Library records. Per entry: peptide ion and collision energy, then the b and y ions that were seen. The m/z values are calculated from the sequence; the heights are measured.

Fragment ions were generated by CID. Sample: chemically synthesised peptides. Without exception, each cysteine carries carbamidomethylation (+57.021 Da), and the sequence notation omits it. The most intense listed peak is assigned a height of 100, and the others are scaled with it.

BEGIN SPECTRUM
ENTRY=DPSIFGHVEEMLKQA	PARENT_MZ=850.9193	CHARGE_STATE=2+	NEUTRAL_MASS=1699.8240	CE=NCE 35
> 793.4058 <100> (y14++)
> 806.3954 <42> (b14++)
> 1355.6300 <25> (b12+)
> 1242.5459 <10> (b11+)
> 1288.6354 <10> (y11+)
> 1483.7250 <9> (b13+)
> 1141.5670 <8> (y10+)
> 744.8794 <8> (y13++)
> 1111.5055 <7> (b10+)
> 719.3756 <6> (y6+)
> 701.3634 <6> (y12++)
> 754.3519 <5> (b7+)
> 982.4629 <5> (b9+)
> 742.3661 <5> (b13++)
> 678.3187 <5> (b12++)
> 1084.5455 <4> (y9+)
> 346.2085 <4> (y3+)
> 947.4866 <4> (y8+)
> 590.3331 <3> (y5+)
> 621.7766 <3> (b11++)
> 459.2926 <3> (y4+)
> 560.2715 <2> (b5+)
> 617.2930 <2> (b6+)
> 556.2563 <2> (b10++)
> 644.8214 <2> (y11++)
> 413.2031 <1> (b4+)
> 571.2872 <1> (y10++)
> 300.1190 <1> (b3+)
> 853.4203 <1> (b8+)
> 1401.7195 <1> (y12+)
> 427.2138 <1> (b8++)
> 1488.7516 <1> (y13+)
> 474.2469 <1> (y8++)
END SPECTRUM

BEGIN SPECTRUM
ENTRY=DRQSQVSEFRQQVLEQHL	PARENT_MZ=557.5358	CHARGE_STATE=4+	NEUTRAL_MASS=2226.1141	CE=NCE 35
> 757.3915 <100> (y12++)
> 530.2657 <61> (b13+++)
> 639.3461 <47> (y5+)
> 745.3608 <45> (b12++)
> 714.3529 <38> (b6+)
> 497.7694 <35> (y8++)
> 649.3542 <34> (y10++)
> 794.8950 <34> (b13++)
> 713.8755 <32> (y11++)
> 505.2634 <32> (y12+++)
> 539.2516 <28> (b9++)
> 806.9257 <26> (y13++)
> 615.2845 <23> (b5+)
> 526.2620 <23> (y4+)
> 538.2863 <20> (y13+++)
> 357.6801 <18> (b6++)
> 401.1961 <17> (b7++)
> 465.7174 <16> (b8++)
> 699.3471 <13> (b17+++)
> 575.8200 <8> (y9++)
> 308.1459 <7> (b5++)
> 320.1767 <7> (y5++)
> 454.5567 <7> (b11+++)
> 567.9604 <7> (b14+++)
> 704.7030 <6> (y17+++)
> 738.4145 <6> (y6+)
> 681.3315 <6> (b11++)
> 476.2528 <6> (y11+++)
> 610.9746 <5> (b15+++)
> 397.2194 <4> (y3+)
> 617.3022 <4> (b10++)
> 487.2259 <3> (b4+)
> 433.2386 <3> (y10+++)
> 433.7402 <3> (y7++)
> 400.1939 <3> (b3+)
> 851.4370 <3> (b14++)
> 652.6693 <3> (y16+++)
> 384.2158 <2> (y9+++)
> 653.6608 <2> (b16+++)
> 609.9831 <2> (y15+++)
> 369.7109 <2> (y6++)
> 411.8705 <2> (b10+++)
> 801.3849 <2> (b7+)
> 269.1608 <2> (y2+)
> 272.1353 <1> (b2+)
> 244.1166 <1> (b4++)
> 930.4276 <1> (b8+)
> 199.1133 <1> (y3++)
> 914.4710 <1> (y15++)
> 994.5316 <1> (y8+)
> 866.4730 <1> (y7+)
> 978.5003 <1> (y16++)
> 979.9875 <1> (b16++)
> 1233.5970 <1> (b10+)
> 1056.5509 <1> (y17++)
> 1048.5171 <1> (b17++)
END SPECTRUM

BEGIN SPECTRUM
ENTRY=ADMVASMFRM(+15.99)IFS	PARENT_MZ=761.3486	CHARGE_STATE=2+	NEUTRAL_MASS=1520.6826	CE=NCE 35
> 635.2931 <100> (b11++)
> 708.8273 <95> (b12++)
> 1269.5789 <81> (b11+)
> 578.7510 <58> (b10++)
> 1156.4948 <18> (b10+)
> 706.2899 <18> (b7+)
> 253.1183 <13> (y2+)
> 816.4073 <12> (y6+)
> 1034.4797 <11> (y8+)
> 669.3389 <10> (y5+)
> 1105.5168 <10> (y9+)
> 1009.4594 <9> (b9+)
> 853.3583 <6> (b8+)
> 488.2173 <5> (b5+)
> 947.4478 <5> (y7+)
> 513.2377 <4> (y4+)
> 417.1802 <4> (b4+)
> 575.2494 <3> (b6+)
> 668.3165 <3> (y11++)
> 318.1118 <2> (b3+)
> 505.2333 <2> (b9++)
> 725.8300 <1> (y12++)
> 1204.5853 <1> (y10+)
> 366.2024 <1> (y3+)
> 553.2621 <1> (y9++)
> 474.2275 <1> (y7++)
> 1416.6472 <1> (b12+)
> 1335.6259 <1> (y11+)
> 1450.6527 <1> (y12+)
END SPECTRUM

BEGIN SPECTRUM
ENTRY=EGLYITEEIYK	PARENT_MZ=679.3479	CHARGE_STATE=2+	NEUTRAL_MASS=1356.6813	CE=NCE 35
> 782.3931 <100> (y6+)
> 895.4771 <42> (y7+)
> 1058.5404 <24> (y8+)
> 576.3028 <9> (b5+)
> 552.3028 <9> (y4+)
> 310.1761 <8> (y2+)
> 463.2187 <6> (b4+)
> 300.1554 <5> (b3+)
> 423.2602 <3> (y3+)
> 1048.5198 <3> (b9+)
> 586.3159 <3> (y9++)
> 1211.5830 <2> (b10+)
> 806.3931 <1> (b7+)
> 1171.6245 <1> (y9+)
> 935.4357 <1> (b8+)
> 614.8266 <1> (y10++)
> 448.2422 <1> (y7++)
> 681.3454 <1> (y5+)
END SPECTRUM

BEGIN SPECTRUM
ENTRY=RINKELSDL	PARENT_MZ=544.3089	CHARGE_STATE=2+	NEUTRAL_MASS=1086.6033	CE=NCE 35
> 478.7616 <100> (b8++)
> 512.3303 <24> (b4+)
> 754.4570 <18> (b6+)
> 641.3729 <12> (b5+)
> 377.7321 <8> (b6++)
> 421.2481 <8> (b7++)
> 447.2449 <7> (y4+)
> 384.2354 <6> (b3+)
> 247.1288 <5> (y2+)
> 841.4890 <4> (b7+)
> 334.1609 <3> (y3+)
> 956.5160 <2> (b8+)
> 270.1924 <2> (b2+)
> 321.1901 <2> (b5++)
> 576.2875 <1> (y5+)
> 466.2584 <1> (y8++)
> 818.4254 <1> (y7+)
> 704.3825 <1> (y6+)
> 931.5095 <1> (y8+)
> 256.6688 <1> (b4++)
> 352.6949 <1> (y6++)
END SPECTRUM

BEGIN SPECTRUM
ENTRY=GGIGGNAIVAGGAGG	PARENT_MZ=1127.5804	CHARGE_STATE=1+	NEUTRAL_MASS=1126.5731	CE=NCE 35
> 995.5269 <100> (b13+)
> 810.4468 <39> (b10+)
> 1052.5483 <37> (b14+)
> 739.4097 <32> (b9+)
> 924.4897 <23> (b12+)
> 867.4683 <21> (b11+)
> 900.4534 <16> (y12+)
> 488.2463 <9> (y7+)
> 640.3413 <8> (b8+)
> 601.3304 <8> (y8+)
> 1013.5374 <5> (y13+)
> 843.4319 <4> (y11+)
> 527.2573 <3> (b7+)
> 672.3675 <3> (y9+)
> 786.4105 <2> (y10+)
> 389.1779 <2> (y6+)
> 1070.5588 <1> (y14+)
> 456.2201 <1> (b6+)
> 342.1772 <1> (b5+)
> 318.1408 <1> (y5+)
END SPECTRUM